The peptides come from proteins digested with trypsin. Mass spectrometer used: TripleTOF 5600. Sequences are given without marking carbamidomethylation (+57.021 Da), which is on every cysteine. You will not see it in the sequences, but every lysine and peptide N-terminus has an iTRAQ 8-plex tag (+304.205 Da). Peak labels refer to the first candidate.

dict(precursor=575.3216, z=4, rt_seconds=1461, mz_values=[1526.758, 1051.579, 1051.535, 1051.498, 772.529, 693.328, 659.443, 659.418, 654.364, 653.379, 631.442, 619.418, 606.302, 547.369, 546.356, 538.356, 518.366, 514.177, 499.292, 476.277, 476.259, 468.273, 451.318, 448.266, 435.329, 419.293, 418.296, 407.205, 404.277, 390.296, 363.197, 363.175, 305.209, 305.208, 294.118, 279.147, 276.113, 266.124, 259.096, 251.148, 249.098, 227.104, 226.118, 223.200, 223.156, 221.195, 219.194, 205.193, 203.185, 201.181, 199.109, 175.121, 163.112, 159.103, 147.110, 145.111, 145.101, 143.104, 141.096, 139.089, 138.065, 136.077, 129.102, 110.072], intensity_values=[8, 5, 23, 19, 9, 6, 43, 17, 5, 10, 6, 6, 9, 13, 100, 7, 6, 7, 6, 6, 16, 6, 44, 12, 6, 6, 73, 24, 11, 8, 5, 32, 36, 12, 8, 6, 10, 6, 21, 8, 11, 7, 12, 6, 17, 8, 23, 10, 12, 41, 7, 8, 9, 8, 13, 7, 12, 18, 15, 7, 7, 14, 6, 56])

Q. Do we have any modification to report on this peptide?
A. No.

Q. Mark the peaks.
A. 451.318 y1 +K | 538.356 y2 +S | 653.379 y3 +D | 1051.535 y7 | 1526.758 y11 | 418.296 b1 +I | 546.356 b2 +Q | 659.443 b3 +L | 772.529 b4 +I | 390.296 a1 | 518.366 a2 | 631.442 a3 | 514.177 internal PEGDD | 110.072 imm. H

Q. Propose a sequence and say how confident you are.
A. IQLIPQHLPEGDDSK [high, 99%]

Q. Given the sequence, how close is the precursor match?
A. The calculated m/z equals 575.3283; accordingly, the error equals -11.6 ppm.

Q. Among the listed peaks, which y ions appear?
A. y1, y2, y3, y7 and y11.